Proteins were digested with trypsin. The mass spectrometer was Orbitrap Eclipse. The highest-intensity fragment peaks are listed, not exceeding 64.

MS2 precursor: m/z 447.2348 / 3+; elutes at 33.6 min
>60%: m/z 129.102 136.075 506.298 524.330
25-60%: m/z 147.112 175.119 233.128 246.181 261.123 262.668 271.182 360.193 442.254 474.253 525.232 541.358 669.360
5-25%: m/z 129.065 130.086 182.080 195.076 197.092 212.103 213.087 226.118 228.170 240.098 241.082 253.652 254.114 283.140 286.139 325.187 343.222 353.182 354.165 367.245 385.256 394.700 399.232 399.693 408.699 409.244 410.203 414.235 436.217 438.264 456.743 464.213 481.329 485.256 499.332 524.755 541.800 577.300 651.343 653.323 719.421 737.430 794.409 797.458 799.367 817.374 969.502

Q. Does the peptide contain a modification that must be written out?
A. No, there is none to report.

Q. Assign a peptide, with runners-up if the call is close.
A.
1. QELGDKYPYVK, 99%

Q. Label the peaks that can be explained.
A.
129.102	y1-H2O
130.086	y1-NH3
136.075	immonium Y
147.112	y1
228.170	y2-H2O
240.098	b2-H2O
241.082	b2-NH3
246.181	y2
253.652	y4^2
286.139	internal LGD
353.182	b3-H2O
354.165	b3-NH3
360.193	internal PYV
399.232	y6^2
408.699	b7-H2O^2
409.244	y3
410.203	b4-H2O
414.235	internal LGDK
456.743	y7^2
464.213	internal GDKY
485.256	y8^2
506.298	y4
525.232	b5-H2O
541.800	y9^2
653.323	b6-H2O
669.360	y5
797.458	y6
817.374	b7-NH3
969.502	y8

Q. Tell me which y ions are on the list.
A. y1, y2, y3, y4, y5, y6, y7, y8 and y9.

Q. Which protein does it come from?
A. Alveolin domain containing intermediate filament IMC1 (ALV1, A0A125YFV7), residues 450 to 460.